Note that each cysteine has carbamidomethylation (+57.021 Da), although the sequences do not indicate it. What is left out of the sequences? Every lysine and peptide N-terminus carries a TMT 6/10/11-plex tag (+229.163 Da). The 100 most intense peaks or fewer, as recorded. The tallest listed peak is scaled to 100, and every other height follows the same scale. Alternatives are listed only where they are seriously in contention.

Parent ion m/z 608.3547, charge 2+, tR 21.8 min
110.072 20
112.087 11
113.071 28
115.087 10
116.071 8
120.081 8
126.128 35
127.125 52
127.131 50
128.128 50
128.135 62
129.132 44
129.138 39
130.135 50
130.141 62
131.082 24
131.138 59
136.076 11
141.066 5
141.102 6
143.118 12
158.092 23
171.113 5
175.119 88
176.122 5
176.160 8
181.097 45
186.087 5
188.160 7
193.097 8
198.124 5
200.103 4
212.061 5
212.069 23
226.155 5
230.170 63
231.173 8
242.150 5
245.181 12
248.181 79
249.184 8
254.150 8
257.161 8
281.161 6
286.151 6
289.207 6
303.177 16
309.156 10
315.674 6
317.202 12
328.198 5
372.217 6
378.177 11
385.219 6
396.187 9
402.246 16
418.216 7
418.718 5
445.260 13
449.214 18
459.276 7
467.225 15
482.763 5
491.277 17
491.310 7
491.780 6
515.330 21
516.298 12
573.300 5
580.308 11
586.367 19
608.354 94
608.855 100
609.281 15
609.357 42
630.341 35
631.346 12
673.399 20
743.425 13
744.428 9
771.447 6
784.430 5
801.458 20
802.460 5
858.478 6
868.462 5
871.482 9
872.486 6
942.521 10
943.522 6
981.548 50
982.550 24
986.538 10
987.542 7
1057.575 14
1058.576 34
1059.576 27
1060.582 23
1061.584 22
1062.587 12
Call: SQANLQAVR - high, 99%
PTMs: only the fixed ones
Formula: C48[13C]4H91N16[15N]O16
Intensity explained: 56%
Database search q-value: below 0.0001
Protein match: Photosystem II protein PsbQ (Synpcc7942_1678, Q31ML1)
Protein positions: 76-84
Protein's organism: Synechococcus elongatus
Measured neutral mass: 1214.695 Da
Stretches of unproven order: none
Assignments: {"175.119": "y1", "586.367": "y5", "771.447": "y7", "317.202": "b1", "445.260": "b2", "516.298": "b3", "630.341": "b4", "743.425": "b5", "871.482": "b6", "942.521": "b7", "158.092": "y1-NH3", "257.161": "y2-NH3", "328.198": "y3-NH3", "289.207": "a1", "608.354": "parent 2+", "112.087": "imm. R-NH3", "230.170": "cleaved tag", "126.128": "reporter ion", "127.125": "reporter ion", "127.131": "reporter ion", "128.128": "reporter ion", "128.135": "reporter ion", "129.132": "reporter ion", "129.138": "reporter ion", "130.135": "reporter ion", "130.141": "reporter ion", "131.138": "reporter ion", "176.122": "y1 isotope", "231.173": "cleaved tag isotope", "608.855": "parent 2+ isotope", "609.357": "parent 2+ 2nd isotope", "631.346": "b4 isotope", "744.428": "b5 isotope", "872.486": "b6 isotope", "943.522": "b7 isotope"}

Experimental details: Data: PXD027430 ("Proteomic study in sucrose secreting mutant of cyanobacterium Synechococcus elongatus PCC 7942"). Material from Synechococcus elongatus PCC 7942 = FACHB-805 was analysed. The sample: strain: PCC 7942. Proteins were cut into peptides with trypsin. Measured on Q Exactive HF.